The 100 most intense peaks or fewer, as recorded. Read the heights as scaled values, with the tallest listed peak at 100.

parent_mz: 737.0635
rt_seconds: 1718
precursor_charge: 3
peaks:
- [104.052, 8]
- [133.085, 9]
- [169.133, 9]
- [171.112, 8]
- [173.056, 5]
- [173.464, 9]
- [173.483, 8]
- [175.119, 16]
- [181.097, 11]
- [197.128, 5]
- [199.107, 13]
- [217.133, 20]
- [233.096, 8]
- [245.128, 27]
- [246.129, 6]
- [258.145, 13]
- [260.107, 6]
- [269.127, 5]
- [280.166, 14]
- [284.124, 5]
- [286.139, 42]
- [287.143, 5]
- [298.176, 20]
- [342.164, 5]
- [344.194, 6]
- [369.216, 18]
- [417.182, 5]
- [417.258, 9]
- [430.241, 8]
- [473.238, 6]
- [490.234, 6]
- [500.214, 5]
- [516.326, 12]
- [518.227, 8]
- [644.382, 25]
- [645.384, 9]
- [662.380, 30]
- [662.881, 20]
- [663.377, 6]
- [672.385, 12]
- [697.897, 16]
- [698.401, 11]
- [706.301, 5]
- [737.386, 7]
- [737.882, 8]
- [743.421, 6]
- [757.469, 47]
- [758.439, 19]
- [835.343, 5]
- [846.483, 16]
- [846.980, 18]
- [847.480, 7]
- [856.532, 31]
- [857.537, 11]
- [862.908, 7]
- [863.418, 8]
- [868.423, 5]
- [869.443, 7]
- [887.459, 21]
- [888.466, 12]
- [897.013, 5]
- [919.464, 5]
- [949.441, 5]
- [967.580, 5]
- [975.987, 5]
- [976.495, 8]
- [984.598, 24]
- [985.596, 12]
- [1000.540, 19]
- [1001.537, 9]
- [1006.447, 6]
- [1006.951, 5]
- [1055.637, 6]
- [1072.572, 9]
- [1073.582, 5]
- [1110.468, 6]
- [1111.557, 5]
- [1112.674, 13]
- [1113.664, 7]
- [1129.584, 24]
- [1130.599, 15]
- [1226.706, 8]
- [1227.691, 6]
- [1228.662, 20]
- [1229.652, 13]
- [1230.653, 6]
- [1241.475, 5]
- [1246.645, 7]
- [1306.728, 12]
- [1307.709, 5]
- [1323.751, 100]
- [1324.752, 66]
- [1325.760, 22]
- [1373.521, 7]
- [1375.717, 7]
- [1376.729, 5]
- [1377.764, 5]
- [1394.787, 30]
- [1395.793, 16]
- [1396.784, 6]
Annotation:
mz,ion
1323.75,y11
1324.75,y11 isotope
757.47,y5
286.14,b3
856.53,y6
1394.79,y12
662.38,y11++
644.38,y4
984.60,y7
1325.76,y11 2nd isotope
662.88,y11++ isotope
298.18,PTV internal
369.22,PTVA internal
846.98,y15++ isotope
846.48,y15++
175.12,y1
697.90,y12++
1395.79,y12 isotope
280.17,PTV-H2O internal
258.15,a3
199.11,TP internal
516.33,y3
985.60,y7 isotope
1306.73,y11-NH3
698.40,y12++ isotope
181.10,TP-H2O internal
857.54,y6 isotope
417.26,y2
645.38,y4 isotope
1226.71,y10
233.10,MT internal
171.11,GL internal
104.05,imm M
518.23,b5
847.48,y15++ 2nd isotope
1055.64,y8
663.38,y11++ 2nd isotope
490.23,a5
500.21,b5-H2O
1377.76,y12-NH3
269.13,PNG internal
173.06,b2
868.42,b9-H2O
287.14,b3 isotope
967.58,y7-NH3
897.01,y16++
417.18,b4
Match: DGLMTPTVAPNGAQVLQVK(+114.04)R
Confidence in the match: near certain
PTMs: a diglycine remnant of ubiquitin on K19 | Precursor error: +0.1 ppm | Bond coverage: 15 of 19 | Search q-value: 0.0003 | Protein match: Retrotransposon-derived protein PEG10 (Peg10, Q7TN75) | Order not fixed by the main ion series: D1-G2, P6-V8, N11-G12

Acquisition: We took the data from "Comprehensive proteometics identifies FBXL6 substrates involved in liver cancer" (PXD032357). Biological source: Mus musculus. Tissue ground in liquid nitrogen, lysed in 8 M urea with protease inhibitors and sonicated; proteins digested and ubiquitinated peptides enriched for label-free quantitative ubiquitomics on an Orbitrap Fusion. Proteolysis: trypsin. Acquisition details: instrument Orbitrap Fusion, fragmentation HCD.